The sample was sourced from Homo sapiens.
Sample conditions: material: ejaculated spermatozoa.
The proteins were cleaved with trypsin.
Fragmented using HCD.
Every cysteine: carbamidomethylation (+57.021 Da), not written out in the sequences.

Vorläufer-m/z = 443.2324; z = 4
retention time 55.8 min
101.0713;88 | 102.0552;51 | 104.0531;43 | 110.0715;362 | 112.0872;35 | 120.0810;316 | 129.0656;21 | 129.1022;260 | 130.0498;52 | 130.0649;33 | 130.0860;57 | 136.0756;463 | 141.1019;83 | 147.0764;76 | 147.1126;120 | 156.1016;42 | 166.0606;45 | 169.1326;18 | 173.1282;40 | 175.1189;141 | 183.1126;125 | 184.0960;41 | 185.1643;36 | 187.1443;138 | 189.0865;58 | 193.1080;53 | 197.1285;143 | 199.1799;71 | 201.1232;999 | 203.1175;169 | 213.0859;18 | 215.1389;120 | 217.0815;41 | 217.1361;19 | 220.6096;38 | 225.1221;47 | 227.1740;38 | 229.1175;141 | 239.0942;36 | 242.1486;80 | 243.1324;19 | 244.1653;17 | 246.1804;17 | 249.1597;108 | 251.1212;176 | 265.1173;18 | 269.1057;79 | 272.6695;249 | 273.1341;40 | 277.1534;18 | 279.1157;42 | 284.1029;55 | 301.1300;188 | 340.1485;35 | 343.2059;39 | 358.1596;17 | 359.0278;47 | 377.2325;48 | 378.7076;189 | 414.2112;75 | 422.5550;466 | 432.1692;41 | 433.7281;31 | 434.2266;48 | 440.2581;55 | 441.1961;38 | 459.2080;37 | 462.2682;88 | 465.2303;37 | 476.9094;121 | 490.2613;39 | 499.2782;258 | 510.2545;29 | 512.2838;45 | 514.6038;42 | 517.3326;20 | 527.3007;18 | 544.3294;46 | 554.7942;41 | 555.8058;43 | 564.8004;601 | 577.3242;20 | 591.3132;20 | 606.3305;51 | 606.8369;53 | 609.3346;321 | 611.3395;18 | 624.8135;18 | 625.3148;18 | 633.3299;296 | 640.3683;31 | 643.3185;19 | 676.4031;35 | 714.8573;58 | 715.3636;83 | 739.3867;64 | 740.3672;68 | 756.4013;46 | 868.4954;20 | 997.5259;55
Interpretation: DLIYHMLQPDVNRR, 99%
PTMs: none; Elemental formula: C77H124N24O22S; Calculated monoisotopic mass: 1768.9043 Da; Error: -2.1 ppm; Bond coverage: 8 of 13
What each peak is: Q immonium (101.0713) | M immonium (104.0531) | H immonium (110.0715) | R-NH3 immonium (112.0872) | Y immonium (136.0756) | y1 (175.1189) | LI-CO internal (199.1799) | a2 (201.1232) | PD internal (213.0859) | LI internal (227.1740) | b2 (229.1175) | LQ internal (242.1486) | IY-CO internal (249.1597) | HM internal (269.1057) | y4²⁺ (272.6695) | YH-CO internal (273.1341) | IY internal (277.1534) | YH internal (301.1300) | y6²⁺ (378.7076) | IYH internal (414.2112) | y10³⁺ (422.5550) | YHM internal (432.1692) | y7-H2O²⁺ (433.7281) | y7-NH3²⁺ (434.2266) | y11³⁺ (476.9094) | y8²⁺ (499.2782) | y12³⁺ (514.6038) | y4-NH3 (527.3007) | y4 (544.3294) | y9²⁺ (564.8004) | y10-NH3²⁺ (624.8135) | y10-NH3²⁺ isotope (625.3148) | y10²⁺ (633.3299) | y11²⁺ (714.8573) | y11²⁺ isotope (715.3636) | y6-NH3 (739.3867) | y6 (756.4013)